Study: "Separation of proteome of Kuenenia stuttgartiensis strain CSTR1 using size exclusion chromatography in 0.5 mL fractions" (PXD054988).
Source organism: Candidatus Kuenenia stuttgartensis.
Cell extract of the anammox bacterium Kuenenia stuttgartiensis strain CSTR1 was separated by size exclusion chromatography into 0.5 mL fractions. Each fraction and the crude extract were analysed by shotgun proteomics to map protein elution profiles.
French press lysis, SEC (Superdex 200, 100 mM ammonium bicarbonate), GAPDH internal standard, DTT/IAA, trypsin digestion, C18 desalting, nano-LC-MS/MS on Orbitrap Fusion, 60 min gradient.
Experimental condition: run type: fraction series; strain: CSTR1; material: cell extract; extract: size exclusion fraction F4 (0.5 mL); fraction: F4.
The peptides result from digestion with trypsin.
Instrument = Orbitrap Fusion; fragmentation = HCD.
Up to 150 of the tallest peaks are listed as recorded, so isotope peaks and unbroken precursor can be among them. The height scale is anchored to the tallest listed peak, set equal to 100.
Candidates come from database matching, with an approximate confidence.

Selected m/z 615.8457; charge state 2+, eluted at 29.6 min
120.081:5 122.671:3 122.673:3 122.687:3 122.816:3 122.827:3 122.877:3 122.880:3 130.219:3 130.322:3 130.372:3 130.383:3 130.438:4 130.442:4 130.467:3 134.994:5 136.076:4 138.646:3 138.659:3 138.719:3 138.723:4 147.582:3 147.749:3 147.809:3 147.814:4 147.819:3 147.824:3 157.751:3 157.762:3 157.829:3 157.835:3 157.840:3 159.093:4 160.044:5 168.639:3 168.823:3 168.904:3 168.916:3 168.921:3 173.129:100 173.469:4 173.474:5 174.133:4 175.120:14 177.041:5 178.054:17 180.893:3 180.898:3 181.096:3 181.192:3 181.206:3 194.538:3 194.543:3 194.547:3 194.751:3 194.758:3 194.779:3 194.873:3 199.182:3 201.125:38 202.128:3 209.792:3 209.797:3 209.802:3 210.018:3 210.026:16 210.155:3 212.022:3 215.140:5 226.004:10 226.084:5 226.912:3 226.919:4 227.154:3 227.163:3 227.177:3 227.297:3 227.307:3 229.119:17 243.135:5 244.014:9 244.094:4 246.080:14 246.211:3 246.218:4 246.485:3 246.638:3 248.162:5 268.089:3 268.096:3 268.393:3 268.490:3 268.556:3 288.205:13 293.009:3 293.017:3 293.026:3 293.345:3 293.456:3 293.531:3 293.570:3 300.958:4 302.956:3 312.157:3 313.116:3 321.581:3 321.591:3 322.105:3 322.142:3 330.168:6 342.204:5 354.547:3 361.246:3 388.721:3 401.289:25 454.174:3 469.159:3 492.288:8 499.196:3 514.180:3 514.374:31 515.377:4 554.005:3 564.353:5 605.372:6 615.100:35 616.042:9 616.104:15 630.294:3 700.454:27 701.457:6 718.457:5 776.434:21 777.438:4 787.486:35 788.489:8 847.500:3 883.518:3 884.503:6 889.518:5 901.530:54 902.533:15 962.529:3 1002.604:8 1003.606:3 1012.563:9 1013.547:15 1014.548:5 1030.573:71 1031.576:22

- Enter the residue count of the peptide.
  10 residues.

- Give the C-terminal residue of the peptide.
  R, arginine.

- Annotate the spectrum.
  a2 = 173.13, y8 = 1030.57, y7 = 901.53, b2 = 201.13, y6 = 787.49, y4 = 514.37, y5 = 700.45, y3 = 401.29, y8 iso1 = 1031.58, y8-NH3 = 1013.55, y7 iso1 = 902.53, y1 = 175.12, y2 = 288.21, y8-H2O = 1012.56, y6 iso1 = 788.49, y7-NH3 = 884.50, b3 = 330.17, y5 iso1 = 701.46, internal-LE = 243.14, internal-EN-H2O = 226.08, internal-LE-CO = 215.14, y8-NH3 iso1 = 1014.55, imm W = 159.09, a2 iso1 = 174.13, y4 iso1 = 515.38, internal-EN = 244.09, internal-II = 227.18, y7-H2O = 883.52, b2 iso1 = 202.13, b3-H2O = 312.16, internal-II-CO = 199.18

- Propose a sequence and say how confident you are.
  {"SLENSWIILR": "99%"}

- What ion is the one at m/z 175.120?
  m/z: 175.120 | Ion: y1 | Description: the last residue (R), charge 1+

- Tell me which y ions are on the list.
  y1, y2, y3, y4, y5, y6, y7 and y8.

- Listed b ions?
  b2 and b3.

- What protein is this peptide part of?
  Ammonium transport protein amtB (amtB/amt1, Q1PV65, Kuenenia stuttgartiensis), residues 40 to 49.